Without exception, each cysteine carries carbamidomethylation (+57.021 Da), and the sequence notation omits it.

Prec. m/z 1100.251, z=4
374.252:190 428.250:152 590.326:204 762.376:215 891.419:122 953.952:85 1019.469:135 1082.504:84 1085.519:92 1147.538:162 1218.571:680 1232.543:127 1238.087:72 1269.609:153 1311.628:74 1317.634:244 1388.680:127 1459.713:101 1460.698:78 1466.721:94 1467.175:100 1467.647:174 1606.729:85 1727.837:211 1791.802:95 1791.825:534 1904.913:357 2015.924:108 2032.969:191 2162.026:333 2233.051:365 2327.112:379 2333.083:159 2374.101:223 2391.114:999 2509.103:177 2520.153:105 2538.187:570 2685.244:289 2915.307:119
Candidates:
1. GLKEPYNWDEYASCFFGTAEQLGQM(ox)AAVAQQEGDTDKAR 99%
Matched intensity: 86%
Bonds covered: 21 of 38
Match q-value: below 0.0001
Organism: Sordaria macrospora
Order not shown by the fragments: G1-E4, P5-E10, Y11-C14, G17-T18, G23-Q24, G33-D34, T35-D36, K37-R39
Peak annotations:
374.252 190 y3+
428.250 152 b4+
590.326 204 y5+
762.376 215 y7+
891.419 122 y8+
953.952 85 unassigned
1019.469 135 y9+
1082.504 84 unassigned
1085.519 92 b9-H2O+
1147.538 162 y10+
1218.571 680 y11+
1232.543 127 b10+
1238.087 72 unassigned
1269.609 153 y24++
1311.628 74 unassigned
1317.634 244 y12+
1388.680 127 y13+
1459.713 101 y14+
1460.698 78 unassigned
1466.721 94 unassigned
1467.175 100 unassigned
1467.647 174 unassigned
1606.729 85 y15+
1727.837 211 y17-CH4SO+
1791.802 95 unassigned
1791.825 534 y17+
1904.913 357 y18+
2015.924 108 y19-NH3+
2032.969 191 y19+
2162.026 333 y20+
2233.051 365 y21+
2327.112 379 y23-CH4SO+
2333.083 159 unassigned
2374.101 223 y23-NH3+
2391.114 999 y23+
2509.103 177 unassigned
2520.153 105 y24-H2O+
2538.187 570 y24+
2685.244 289 y25+
2915.307 119 y27-NH3+

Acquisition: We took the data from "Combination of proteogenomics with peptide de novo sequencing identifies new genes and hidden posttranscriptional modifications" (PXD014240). Sample from Sordaria macrospora. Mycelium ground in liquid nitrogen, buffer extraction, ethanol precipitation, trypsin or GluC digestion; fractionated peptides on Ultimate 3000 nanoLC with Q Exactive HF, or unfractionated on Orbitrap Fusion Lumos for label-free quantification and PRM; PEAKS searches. Sample details: strain: R19027 (wild type); genotype: wild type; genome: PRJNA391581; material: mycelium; time: 7 days; medium: BMM liquid medium; method: trypsin digestion, pH 8. Proteins were digested with trypsin.